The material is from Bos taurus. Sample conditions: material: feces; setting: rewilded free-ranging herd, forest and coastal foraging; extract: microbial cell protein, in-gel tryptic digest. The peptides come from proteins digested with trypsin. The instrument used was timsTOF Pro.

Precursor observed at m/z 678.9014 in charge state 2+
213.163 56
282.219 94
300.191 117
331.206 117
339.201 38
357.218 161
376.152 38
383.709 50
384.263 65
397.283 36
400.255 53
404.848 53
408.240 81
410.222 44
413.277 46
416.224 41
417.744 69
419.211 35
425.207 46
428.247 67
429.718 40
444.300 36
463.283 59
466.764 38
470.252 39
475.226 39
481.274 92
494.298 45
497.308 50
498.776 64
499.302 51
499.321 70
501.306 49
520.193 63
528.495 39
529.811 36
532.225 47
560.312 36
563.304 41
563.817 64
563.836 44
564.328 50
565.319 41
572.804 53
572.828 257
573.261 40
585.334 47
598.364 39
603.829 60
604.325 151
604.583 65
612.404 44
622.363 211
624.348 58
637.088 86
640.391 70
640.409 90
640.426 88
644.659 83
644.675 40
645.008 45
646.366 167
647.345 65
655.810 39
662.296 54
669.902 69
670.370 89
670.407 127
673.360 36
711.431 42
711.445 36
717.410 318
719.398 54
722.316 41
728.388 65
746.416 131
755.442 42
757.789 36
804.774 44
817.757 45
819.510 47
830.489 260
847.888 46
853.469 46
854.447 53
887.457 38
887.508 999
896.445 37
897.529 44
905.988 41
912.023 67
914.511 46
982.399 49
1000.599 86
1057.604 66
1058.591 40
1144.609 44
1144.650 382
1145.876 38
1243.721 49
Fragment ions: y3 at 331.206, y4 at 444.300, y5 at 646.366, y6 at 717.410, y7 at 830.489, y8 at 887.508, y9 at 1000.599, y10 at 1057.604, y11 at 1144.650, y11^2 at 572.828, y12 at 1243.721, y12^2 at 622.363, b2 at 213.163, b3 at 300.191, b4 at 357.218, b7 at 640.409, b8 at 711.445, y11-H2O^2 at 563.817, b4-H2O at 339.201, parent-H2O^2 at 669.902
What it could be:
- IVSGLGLAW(+15.99)IVGR (75%)
- none of these (25%)